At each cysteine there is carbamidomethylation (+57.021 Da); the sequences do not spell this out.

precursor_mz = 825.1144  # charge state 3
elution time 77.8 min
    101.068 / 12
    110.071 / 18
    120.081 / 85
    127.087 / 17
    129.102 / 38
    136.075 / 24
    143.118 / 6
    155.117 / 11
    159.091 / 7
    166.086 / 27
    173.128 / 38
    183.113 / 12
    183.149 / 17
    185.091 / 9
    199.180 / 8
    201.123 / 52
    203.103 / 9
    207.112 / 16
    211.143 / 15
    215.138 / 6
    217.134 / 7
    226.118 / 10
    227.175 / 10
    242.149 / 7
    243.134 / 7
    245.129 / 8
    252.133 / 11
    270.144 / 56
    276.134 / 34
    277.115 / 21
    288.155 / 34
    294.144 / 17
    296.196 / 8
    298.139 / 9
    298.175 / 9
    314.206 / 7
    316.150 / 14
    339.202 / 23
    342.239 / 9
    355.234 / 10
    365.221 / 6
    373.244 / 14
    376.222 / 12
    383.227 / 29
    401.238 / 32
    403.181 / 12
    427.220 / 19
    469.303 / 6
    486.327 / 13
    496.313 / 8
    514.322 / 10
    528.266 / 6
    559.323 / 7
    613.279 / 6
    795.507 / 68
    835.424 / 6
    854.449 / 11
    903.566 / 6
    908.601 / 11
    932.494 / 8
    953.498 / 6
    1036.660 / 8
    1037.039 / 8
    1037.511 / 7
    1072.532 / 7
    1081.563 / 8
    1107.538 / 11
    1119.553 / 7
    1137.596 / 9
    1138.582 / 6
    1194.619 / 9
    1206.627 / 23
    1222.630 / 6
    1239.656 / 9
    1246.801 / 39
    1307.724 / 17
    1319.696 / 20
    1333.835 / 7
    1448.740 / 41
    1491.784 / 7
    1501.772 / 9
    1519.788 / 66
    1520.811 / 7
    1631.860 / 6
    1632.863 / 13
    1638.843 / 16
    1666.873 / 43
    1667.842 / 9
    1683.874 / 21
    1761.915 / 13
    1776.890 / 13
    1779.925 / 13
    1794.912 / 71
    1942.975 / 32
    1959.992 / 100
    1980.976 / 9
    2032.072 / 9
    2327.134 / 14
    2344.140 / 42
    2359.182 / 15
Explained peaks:
m/z 166.086: y1+
m/z 294.144: y2+
m/z 1959.992: y16+
m/z 1037.039: y17++
m/z 201.123: b2+
m/z 288.155: b3+
m/z 401.238: b4+
m/z 514.322: b5+
m/z 276.134: y2-H2O+
m/z 277.115: y2-NH3+
m/z 835.424: y7-H2O+
m/z 1942.975: y16-NH3+
m/z 183.113: b2-H2O+
m/z 270.144: b3-H2O+
m/z 383.227: b4-H2O+
m/z 496.313: b5-H2O+
m/z 173.128: a2+
m/z 373.244: a4+
m/z 486.327: a5+
m/z 296.196: int. SLL-H2O
m/z 298.175: int. LPS
m/z 314.206: int. SLL
m/z 427.220: int. PSLE
m/z 528.266: int. PSLET
m/z 110.071: imm H
m/z 120.081: imm F
m/z 159.091: imm W
Ranking:
- LSSLLPSLETWKQHVLEAFQF (highly likely, 90%)
Modified residues: none; Theoretical neutral mass: 2472.3053 Da; Mass error: +6.5 ppm; Intensity explained: 39%; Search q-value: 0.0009; Protein: D-3-phosphoglycerate dehydrogenase (Phgdh, Q61753); Position in protein: 511-531; Protein's organism: Mus musculus; Precursor neutral mass: 2472.321 Da; Stretches of unproven order: L1-S2, P6-F19

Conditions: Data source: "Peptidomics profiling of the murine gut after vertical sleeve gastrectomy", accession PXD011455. Organism(s): Mus musculus. Recorded for this sample: extract: 80% acetonitrile supernatant, HLB solid phase extraction, reduced and alkylated peptides. Take into account that no protease digestion was applied to these peptides. The mass spectrometer was Q Exactive.